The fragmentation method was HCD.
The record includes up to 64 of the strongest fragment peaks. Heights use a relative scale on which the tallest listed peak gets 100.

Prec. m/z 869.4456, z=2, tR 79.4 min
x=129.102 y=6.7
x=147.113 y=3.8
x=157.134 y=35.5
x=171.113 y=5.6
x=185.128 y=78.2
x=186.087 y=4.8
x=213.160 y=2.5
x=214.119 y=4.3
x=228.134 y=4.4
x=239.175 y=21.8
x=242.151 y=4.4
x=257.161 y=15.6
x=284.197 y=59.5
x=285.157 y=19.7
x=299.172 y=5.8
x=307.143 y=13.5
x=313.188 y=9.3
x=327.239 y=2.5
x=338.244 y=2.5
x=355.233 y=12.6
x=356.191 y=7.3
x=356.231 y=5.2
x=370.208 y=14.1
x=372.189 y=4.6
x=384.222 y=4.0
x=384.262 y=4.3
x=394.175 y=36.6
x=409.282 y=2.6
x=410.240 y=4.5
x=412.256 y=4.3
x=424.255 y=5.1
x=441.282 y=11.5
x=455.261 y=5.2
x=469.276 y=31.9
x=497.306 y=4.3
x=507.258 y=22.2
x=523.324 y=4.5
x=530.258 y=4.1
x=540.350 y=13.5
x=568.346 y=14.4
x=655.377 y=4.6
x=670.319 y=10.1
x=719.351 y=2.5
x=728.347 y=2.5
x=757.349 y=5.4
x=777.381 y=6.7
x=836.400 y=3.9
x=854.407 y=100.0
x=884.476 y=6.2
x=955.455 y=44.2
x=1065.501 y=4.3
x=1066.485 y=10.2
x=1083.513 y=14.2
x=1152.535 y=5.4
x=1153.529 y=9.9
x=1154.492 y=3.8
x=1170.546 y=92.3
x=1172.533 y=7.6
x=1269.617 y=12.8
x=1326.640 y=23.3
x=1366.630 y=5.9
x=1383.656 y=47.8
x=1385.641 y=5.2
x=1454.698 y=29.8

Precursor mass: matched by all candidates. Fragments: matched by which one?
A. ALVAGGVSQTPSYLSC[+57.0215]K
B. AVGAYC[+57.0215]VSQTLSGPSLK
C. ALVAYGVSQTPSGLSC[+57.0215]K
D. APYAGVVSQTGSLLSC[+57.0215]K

Candidate A: ALVAGGVSQTPSYLSC[+57.0215]K. b and y ions that find a matching peak: 23 for A, 4 for B, 10 for C and 4 for D.

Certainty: 99%
Ions assigned: 854.407 = y7+, 1170.546 = y10+, 185.128 = b2+, 284.197 = b3+, 1383.656 = y13+, 955.455 = y8+, 394.175 = y3+, 157.134 = a2+, 469.276 = b6+, 1454.698 = y14+, 1326.640 = y12+, 507.258 = y4+, 285.157 = VAGG internal, 568.346 = b7+, 1083.513 = y9+, 540.350 = a7+, 307.143 = y2+, 1269.617 = y11+, 355.233 = b4+, 441.282 = a6+, 1066.485 = y9-NH3+, 670.319 = y5+, 1153.529 = y10-NH3+, 777.381 = y15++, 129.102 = y1-H2O+, 884.476 = b10+, 1366.630 = y13-NH3+, 171.113 = VA internal, 1152.535 = y10-H2O+, 757.349 = y6+, 186.087 = AGG internal, 372.189 = GVSQ internal, 655.377 = b8+, 228.134 = VAG internal, 214.119 = GGV internal, 384.262 = a5+, 412.256 = b5+, 1065.501 = y9-H2O+, 836.400 = y7-H2O+, 147.113 = y1+, 213.160 = LV internal, 327.239 = a4+